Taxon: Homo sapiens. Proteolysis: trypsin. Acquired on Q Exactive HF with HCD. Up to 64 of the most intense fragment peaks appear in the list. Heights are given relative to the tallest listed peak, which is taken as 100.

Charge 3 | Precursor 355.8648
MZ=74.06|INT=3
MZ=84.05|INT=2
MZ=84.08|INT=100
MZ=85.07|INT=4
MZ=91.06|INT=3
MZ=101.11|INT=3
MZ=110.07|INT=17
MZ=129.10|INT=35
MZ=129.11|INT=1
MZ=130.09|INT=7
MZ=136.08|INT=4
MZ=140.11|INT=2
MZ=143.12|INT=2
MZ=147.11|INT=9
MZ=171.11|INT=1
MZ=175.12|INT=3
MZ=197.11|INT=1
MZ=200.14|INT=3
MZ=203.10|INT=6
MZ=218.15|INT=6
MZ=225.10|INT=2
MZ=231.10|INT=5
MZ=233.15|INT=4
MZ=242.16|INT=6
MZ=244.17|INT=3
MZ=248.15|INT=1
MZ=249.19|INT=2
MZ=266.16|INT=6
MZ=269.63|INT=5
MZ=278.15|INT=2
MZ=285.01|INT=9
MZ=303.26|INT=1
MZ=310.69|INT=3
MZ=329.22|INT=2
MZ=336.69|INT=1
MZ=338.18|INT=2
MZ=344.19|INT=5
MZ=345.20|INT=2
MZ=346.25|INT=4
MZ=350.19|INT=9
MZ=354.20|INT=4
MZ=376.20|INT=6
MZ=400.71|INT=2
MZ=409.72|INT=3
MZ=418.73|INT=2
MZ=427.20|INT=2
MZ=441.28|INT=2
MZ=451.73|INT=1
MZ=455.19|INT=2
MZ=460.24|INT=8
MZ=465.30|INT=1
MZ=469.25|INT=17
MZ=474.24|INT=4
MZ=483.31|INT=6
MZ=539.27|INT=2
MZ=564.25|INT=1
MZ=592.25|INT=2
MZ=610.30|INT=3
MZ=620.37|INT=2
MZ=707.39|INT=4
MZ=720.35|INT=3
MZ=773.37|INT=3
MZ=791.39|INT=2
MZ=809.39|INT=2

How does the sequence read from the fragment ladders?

For the precursor at m/z 355.8648 in charge state 3+, the neutral mass is 1064.573 Da.

The y series goes from the C-terminus, and its starting value is water plus a proton (19.018):
y1 147.11: +128.09 = K
y2 218.15: +71.04 = A
y3 346.25: +128.10 = K
y4 483.31: +137.06 = H
y5 620.37: +137.06 = H
y6 707.39: +87.02 = S
What remains between the final y ion and the whole peptide (MH+)? 358.19 = a gap, left open

From these steps alone: [358.19]SHHKAK.

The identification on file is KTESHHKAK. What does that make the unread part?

KTE accounts for the 358.19 gap (calc. 358.185).
Its calculated mass is 1064.573 Da, and the precursor gives 1064.573.

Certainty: confident, 99%
Matched peaks: y1^2+ = 74.06 | immonium E-H2O = 84.05 | immonium K-NH3 = 84.08 | a1 = 101.11 | immonium H = 110.07 | y1-H2O = 129.10 | y1-NH3 = 130.09 | y1 = 147.11 | y2-H2O = 200.14 | y2 = 218.15 | y4^2+ = 242.16 | y5^2+ = 310.69 | y3-NH3 = 329.22 | y6-H2O^2+ = 345.20 | y3 = 346.25 | p-NH3^3+ = 350.19 | y6^2+ = 354.20 | y7-H2O^2+ = 409.72 | y7^2+ = 418.73 | b8-NH3^2+ = 451.73 | int TESH = 455.19 | b8^2+ = 460.24 | y4-H2O = 465.30 | y8^2+ = 469.25 | y4 = 483.31 | y5 = 620.37 | y6 = 707.39 | b6 = 720.35